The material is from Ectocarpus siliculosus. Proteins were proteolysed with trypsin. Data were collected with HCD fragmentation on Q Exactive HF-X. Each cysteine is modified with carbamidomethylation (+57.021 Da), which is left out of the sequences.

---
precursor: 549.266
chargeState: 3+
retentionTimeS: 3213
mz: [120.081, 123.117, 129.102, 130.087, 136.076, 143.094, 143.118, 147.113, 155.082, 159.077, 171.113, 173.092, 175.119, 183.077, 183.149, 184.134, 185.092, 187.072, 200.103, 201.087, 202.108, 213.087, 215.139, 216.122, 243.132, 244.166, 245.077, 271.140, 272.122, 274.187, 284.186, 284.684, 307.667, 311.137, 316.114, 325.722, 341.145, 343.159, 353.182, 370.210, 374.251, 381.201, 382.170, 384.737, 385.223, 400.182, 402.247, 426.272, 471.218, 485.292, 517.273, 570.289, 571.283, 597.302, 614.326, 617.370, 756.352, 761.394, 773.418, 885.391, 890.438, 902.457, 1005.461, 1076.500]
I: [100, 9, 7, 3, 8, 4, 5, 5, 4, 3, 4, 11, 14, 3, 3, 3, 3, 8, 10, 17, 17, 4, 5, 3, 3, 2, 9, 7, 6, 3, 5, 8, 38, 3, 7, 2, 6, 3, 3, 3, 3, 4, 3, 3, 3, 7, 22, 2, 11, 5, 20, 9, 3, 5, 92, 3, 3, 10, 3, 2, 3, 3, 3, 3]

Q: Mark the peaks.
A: 175.119 is y1 | 274.187 is y2 | 402.247 is y3 | 517.273 is y4 | 614.326 is y5 | 307.667 is y5++ | 761.394 is y6 | 381.201 is y6++ | 890.438 is y7 | 1005.461 is y8 | 1076.500 is y9 | 201.087 is b2 | 272.122 is b3 | 400.182 is b4 | 471.218 is b5 | 570.289 is b6 | 756.352 is b8 | 885.391 is b9 | 385.223 is y3-NH3 | 597.302 is y5-NH3 | 183.077 is b2-H2O | 382.170 is b4-H2O | 173.092 is a2 | 143.118 is int. AV-CO | 159.077 is int. AD-CO | 171.113 is int. AV | 185.092 is int. PD-CO | 187.072 is int. AD | 200.103 is int. AQ | 213.087 is int. PD | 245.077 is int. DE | 271.140 is int. AQA | 316.114 is int. ADE | 341.145 is int. PDQ | 343.159 is int. DQV | 370.210 is int. AQAV | 120.081 is imm F

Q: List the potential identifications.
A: AEAQAVADEFPDQVR
Certainty: 99%